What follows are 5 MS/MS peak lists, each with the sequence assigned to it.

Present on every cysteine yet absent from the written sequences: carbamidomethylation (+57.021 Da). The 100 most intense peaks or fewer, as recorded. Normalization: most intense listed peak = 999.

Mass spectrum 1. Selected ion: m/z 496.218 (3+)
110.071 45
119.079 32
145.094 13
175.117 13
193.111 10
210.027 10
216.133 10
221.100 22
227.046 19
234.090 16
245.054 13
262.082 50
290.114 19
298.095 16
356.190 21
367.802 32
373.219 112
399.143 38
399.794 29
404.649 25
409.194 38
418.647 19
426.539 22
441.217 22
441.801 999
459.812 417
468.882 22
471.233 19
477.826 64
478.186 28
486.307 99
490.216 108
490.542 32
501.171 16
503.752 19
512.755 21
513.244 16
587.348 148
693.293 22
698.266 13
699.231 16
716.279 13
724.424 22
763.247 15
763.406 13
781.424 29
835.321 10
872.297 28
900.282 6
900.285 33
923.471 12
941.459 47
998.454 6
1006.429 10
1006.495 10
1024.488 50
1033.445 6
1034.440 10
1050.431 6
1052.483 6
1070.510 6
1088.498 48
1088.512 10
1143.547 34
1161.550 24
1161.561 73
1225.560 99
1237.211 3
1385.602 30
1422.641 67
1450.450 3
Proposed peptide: TCHM[Oxidation]CGHTLPTR - 99%
Calculated mass: 1485.6275 Da
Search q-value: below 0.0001
Observed mass: 1485.632 Da
Residues the ladder does not order: P10-T11
Peak assignments: H immonium (110.071), y_1 (175.117), a_2 (234.090), b_2 (262.082), y_3-NH3 (356.190), y_3 (373.219), b_3 (399.143), y_8++ (471.233), y_4 (486.307), parent-H2O+++ (490.216), parent-NH3+++ (490.542), b_8++ (501.171), y_5 (587.348), y_11++ (693.293), b_6-CH4SO (699.231), y_6 (724.424), b_6 (763.247), y_7-H2O (763.406), y_7 (781.424), a_7 (872.297), b_7 (900.285), y_8 (941.459), y_9 (1088.498), y_10-CH4SO (1161.550), y_10 (1225.560), y_11 (1385.602)

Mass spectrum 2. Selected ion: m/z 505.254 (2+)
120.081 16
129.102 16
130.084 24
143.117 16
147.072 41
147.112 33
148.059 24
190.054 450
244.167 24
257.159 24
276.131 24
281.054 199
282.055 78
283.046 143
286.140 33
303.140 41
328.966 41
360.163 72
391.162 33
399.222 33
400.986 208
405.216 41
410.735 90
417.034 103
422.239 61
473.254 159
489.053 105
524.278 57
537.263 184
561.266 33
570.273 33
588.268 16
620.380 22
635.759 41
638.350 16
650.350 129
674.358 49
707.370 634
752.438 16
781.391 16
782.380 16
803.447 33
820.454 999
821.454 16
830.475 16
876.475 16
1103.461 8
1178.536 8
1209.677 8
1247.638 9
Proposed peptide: [Acetyl]-M[Oxidation]LGIDFQK - 99%
Calculated mass: 1008.4950 Da
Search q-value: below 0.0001
Observed mass: 1008.493 Da
Residues the ladder does not order: F6-Q7
Peak assignments: F immonium (120.081), y_1-H2O (129.102), y_1-NH3 (130.084), y_1 (147.112), b_1 (190.054), y_2-H2O (257.159), int. FQ (276.131), int. GID (286.140), b_2 (303.140), b_3 (360.163), int. DFQ (391.162), int. LGID (399.222), y_3-NH3 (405.216), y_7++ (410.735), y_3 (422.239), parent-CH4SO++ (473.254), y_4 (537.263), b_5 (588.268), y_5 (650.350), y_6 (707.370), y_7 (820.454), y_7 13C (821.454)

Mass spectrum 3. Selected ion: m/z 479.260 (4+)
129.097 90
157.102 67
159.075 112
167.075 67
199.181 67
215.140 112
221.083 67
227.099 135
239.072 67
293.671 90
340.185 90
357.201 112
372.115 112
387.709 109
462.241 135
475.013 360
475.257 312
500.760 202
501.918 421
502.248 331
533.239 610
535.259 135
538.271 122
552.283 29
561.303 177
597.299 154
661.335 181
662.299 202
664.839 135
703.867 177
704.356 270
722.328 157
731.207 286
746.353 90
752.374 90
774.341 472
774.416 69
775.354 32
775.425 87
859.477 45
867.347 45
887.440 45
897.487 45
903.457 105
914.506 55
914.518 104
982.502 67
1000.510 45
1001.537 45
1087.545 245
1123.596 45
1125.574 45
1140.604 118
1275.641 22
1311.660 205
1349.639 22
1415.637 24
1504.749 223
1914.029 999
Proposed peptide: KKPTMQLSPEIKPCEK - 90%
Calculated mass: 1913.0114 Da
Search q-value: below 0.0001
Observed mass: 1913.011 Da
Residues the ladder does not order: K1-M5, Q6-L7, P13-K16
Peak assignments: b_5++ (293.671), int. PEI (340.185), y_6++ (387.709), y_8++ (500.760), y_4 (533.239), y_5 (661.335), y_11++ (664.839), y_6 (774.416), b_8-NH3 (897.487), y_7 (903.457), b_8 (914.518), y_8-H2O (982.502), y_8 (1000.510), y_9 (1087.545), b_10-NH3 (1123.596), b_10 (1140.604), y_11-NH3 (1311.660)

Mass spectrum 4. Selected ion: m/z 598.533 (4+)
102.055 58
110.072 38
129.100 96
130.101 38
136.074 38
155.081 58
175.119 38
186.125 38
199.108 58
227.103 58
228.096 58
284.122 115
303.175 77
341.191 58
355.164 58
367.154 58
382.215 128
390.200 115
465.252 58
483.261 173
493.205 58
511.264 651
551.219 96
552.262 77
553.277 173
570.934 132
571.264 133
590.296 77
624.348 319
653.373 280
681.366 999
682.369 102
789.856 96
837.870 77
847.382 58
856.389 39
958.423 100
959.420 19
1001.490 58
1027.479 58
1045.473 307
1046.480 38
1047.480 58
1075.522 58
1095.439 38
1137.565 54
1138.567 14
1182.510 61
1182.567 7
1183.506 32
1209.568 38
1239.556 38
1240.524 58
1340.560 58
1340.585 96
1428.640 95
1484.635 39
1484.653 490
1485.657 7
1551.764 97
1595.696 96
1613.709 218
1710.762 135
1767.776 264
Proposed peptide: RPGAELGPEGSTGHSYNQYSQR - 99%
Calculated mass: 2390.0999 Da
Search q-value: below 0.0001
Observed mass: 2390.103 Da
Residues the ladder does not order: R1-A4, G10-S11, Y16-N17, Y19-S20
Peak assignments: E immonium (102.055), H immonium (110.072), Y immonium (136.074), int. PG (155.081), y_1 (175.119), int. PE-CO (199.108), int. PE (227.103), int. GPE (284.122), y_2 (303.175), b_7++ (341.191), int. PGAE (355.164), b_4 (382.215), int. SYNQ (493.205), b_5 (511.264), y_4 (553.277), b_17+++ (570.934), b_17+++ 13C (571.264), b_6 (624.348), a_7 (653.373), b_7 (681.366), b_7 13C (682.369), b_16-H2O++ (789.856), b_17-NH3++ (847.382), y_7 (958.423), y_7 13C (959.420), y_8-H2O (1027.479), y_8 (1045.473), y_8 13C (1046.480), y_9 (1182.510), y_9 13C (1183.506), b_13 (1209.568), y_10 (1239.556), y_11 (1340.585), y_13 (1484.653), y_13 13C (1485.657), y_14-H2O (1595.696), y_14 (1613.709), b_17 (1710.762), y_16 (1767.776)

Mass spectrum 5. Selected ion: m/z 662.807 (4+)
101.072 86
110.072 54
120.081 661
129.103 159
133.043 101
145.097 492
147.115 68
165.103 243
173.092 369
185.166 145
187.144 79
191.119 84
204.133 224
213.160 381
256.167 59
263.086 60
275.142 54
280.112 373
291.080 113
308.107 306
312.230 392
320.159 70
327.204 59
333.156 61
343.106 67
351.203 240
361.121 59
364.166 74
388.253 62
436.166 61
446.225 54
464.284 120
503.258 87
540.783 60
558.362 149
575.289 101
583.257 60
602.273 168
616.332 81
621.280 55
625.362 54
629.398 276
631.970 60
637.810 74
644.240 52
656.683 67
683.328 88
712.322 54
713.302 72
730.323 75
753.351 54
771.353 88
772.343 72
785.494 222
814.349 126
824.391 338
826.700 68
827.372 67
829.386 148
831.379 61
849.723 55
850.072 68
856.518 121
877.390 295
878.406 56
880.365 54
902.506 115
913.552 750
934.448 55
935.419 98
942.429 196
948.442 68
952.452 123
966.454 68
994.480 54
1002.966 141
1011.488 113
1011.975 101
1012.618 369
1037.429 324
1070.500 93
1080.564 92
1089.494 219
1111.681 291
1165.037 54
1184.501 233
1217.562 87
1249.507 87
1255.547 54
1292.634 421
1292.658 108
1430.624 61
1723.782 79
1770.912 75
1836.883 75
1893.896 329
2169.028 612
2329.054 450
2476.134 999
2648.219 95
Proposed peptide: TAFCFQGLCRDPDKQCAELFGK - 99%
Calculated mass: 2647.1981 Da
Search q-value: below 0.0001
Observed mass: 2647.199 Da
Residues the ladder does not order: C9-R10, P12-D13, C16-E18
Peak assignments: Q immonium (101.072), F immonium (120.081), y_1-H2O (129.103), C(cam) immonium (133.043), a_2 (145.097), y_1 (147.115), b_2 (173.092), y_2 (204.133), int. FC-CO (280.112), int. FC (308.107), b_3 (320.159), int. FQG (333.156), int. CAE-H2O (343.106), y_3 (351.203), int. CAE (361.121), int. CFQ (436.166), y_4 (464.284), y_9++ (540.783), b_10++ (621.280), y_16+++ (631.970), y_11-H2O++ (637.810), y_7 (824.391), y_21+++ (849.723), y_8-H2O (934.448), y_8-NH3 (935.419), y_8 (952.452), y_17-NH3++ (1002.966), y_17++ (1011.488), y_9 (1080.564), y_19++ (1165.037), y_11 (1292.634), y_14 (1723.782), y_15 (1836.883), y_16 (1893.896), y_18 (2169.028), y_19 (2329.054), y_20 (2476.134), parent (2648.219)

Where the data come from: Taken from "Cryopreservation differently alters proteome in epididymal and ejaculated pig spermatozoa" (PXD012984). The sample under study is from Sus scrofa domesticus. Experimental condition: material: spermatozoa. Enzyme used for proteolysis: trypsin. Spectra from TripleTOF 5600.